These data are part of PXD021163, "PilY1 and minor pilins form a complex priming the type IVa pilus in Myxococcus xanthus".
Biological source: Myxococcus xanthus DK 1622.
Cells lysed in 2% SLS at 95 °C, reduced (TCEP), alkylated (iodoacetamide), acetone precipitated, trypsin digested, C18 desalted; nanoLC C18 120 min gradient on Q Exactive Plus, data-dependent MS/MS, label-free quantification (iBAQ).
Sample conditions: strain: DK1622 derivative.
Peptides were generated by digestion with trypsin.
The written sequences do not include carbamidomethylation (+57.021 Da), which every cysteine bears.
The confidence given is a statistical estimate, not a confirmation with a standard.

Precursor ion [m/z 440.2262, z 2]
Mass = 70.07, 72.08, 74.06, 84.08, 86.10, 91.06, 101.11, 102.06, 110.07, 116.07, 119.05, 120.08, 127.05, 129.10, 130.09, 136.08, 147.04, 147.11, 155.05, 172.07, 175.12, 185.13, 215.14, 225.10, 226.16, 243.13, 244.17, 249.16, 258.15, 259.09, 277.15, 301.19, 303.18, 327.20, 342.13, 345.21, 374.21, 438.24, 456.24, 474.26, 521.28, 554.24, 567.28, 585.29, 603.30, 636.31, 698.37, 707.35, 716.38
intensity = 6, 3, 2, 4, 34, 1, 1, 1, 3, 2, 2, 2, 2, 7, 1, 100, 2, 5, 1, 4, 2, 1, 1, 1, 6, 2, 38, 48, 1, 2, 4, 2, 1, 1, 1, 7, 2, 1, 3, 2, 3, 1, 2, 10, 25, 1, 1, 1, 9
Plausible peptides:
1. YIEETPK: high, 99%
Mods: none; Molecular formula: C40H62N8O14; Monoisotopic mass: 878.4385 Da; Precursor error: -0.8 ppm; Backbone bonds with an ion: 6 of 6; Protein match: Penicillin acylase family protein (MXAN_2906, Q1D8A6)
What each peak is: 70.07 is immonium P, 74.06 is immonium T, 84.08 is immonium K-NH3, 86.10 is immonium L/I, 101.11 is immonium K, 102.06 is immonium E, 129.10 is y1-H2O, 130.09 is y1-NH3, 136.08 is immonium Y, 147.11 is y1, 215.14 is IE-CO internal, 226.16 is y2-H2O, 243.13 is IE internal, 244.17 is y2, 249.16 is a2, 259.09 is EE internal, 277.15 is b2, 327.20 is y3-H2O, 345.21 is y3, 456.24 is y4-H2O, 474.26 is y4, 585.29 is y5-H2O, 603.30 is y5, 698.37 is y6-H2O, 716.38 is y6